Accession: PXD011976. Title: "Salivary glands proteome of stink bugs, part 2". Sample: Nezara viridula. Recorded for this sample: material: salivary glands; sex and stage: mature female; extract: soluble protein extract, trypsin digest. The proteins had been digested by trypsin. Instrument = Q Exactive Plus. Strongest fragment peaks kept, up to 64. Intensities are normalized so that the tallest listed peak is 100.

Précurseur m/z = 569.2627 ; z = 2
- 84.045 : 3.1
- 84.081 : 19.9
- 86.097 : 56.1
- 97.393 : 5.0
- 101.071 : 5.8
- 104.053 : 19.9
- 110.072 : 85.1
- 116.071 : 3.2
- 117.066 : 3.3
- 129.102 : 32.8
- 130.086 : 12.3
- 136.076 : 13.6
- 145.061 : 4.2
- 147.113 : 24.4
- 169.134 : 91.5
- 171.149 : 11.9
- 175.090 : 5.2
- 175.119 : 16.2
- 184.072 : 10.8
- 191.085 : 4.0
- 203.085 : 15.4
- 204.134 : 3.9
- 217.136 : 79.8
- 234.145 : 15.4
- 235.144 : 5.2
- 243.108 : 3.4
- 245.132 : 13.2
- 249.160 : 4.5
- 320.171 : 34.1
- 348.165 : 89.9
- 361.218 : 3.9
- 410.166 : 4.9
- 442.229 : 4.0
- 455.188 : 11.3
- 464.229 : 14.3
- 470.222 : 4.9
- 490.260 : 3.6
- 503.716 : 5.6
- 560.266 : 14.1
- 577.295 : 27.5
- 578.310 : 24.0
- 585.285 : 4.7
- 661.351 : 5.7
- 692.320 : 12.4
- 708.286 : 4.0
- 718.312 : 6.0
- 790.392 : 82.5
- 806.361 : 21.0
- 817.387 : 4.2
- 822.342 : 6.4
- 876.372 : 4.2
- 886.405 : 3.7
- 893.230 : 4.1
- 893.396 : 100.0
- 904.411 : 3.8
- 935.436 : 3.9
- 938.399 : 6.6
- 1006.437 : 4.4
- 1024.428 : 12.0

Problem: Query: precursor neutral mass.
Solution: 1136.511 Da, the result of (m/z minus 1.00728) times 2.

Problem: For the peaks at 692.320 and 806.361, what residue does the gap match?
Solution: Observed 114.041, residue mass 114.043, matched to asparagine (N).

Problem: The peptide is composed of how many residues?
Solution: Its length is 10 residues.

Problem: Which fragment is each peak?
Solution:
ion	m/z
y1+	175.119
y3+	361.218
y4+	490.260
y5+	577.295
y6+	692.320
y7+	806.361
y8+	893.396
y9+	1024.428
b2+	245.132
y8-NH3+	876.372
y9-H2O++	503.716
a2+	217.136
imm(E-H2O)	84.045
imm(L/I)	86.097
imm(M)	104.053

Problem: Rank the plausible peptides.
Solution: LMSNDSESVR (firm)

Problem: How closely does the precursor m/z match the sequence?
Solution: The calculated m/z equals 569.2639; accordingly, the error equals -2.1 ppm.

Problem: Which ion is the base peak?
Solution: The peak at m/z 893.396 is the ion y8+, which here means the last 8 residues (SNDSESVR), charge 1+.